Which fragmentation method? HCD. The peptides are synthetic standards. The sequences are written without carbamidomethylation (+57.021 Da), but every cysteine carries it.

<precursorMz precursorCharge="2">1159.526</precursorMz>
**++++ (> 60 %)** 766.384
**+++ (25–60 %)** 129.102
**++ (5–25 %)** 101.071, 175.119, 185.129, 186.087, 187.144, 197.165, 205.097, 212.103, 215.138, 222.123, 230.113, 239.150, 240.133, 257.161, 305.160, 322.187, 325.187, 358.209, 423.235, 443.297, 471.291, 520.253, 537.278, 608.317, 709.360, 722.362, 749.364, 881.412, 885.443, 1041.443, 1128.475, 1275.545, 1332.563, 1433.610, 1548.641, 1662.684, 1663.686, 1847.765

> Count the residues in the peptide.
21 residues.

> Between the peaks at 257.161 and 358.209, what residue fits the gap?
They sit 101.048 apart, and that matches threonine (T) (residue mass 101.048).

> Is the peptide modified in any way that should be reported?
Modifications to report: none.

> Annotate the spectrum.
175.12 y1 | 322.19 y2 | 423.24 y3 | 537.28 y4 | 608.32 y5 | 709.36 y6 | 766.38 y7 | 881.41 y8 | 1041.44 y9 | 1128.48 y10 | 1275.55 y11 | 1332.56 y12 | 1433.61 y13 | 1548.64 y14 | 1662.68 y15 | 1847.77 y17 | 257.16 b2 | 358.21 b3 | 471.29 b4 | 885.44 b8 | 305.16 y2-17 | 520.25 y4-17 | 749.36 y7-17 | 239.15 b2-18 | 240.13 b2-17 | 443.30 a4 | 186.09 internal GQ | 187.14 internal TL-28 | 205.10 internal GF | 212.10 internal QT-18 | 215.14 internal TL | 230.11 internal QT | 101.07 imm Q | 1663.69 y15 iso1

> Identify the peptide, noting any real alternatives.
KQTLGQNDTGFSCDGTANTFR
Match confidence: 99%

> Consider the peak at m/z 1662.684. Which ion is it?
m/z 1662.684 is labelled y15, which refers to the last 15 residues (NDTGFSCDGTANTFR), charge 1+.

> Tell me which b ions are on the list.
b2, b3, b4 and b8.

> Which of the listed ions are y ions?
y1, y2, y3, y4, y5, y6, y7, y8, y9, y10, y11, y12, y13, y14, y15 and y17.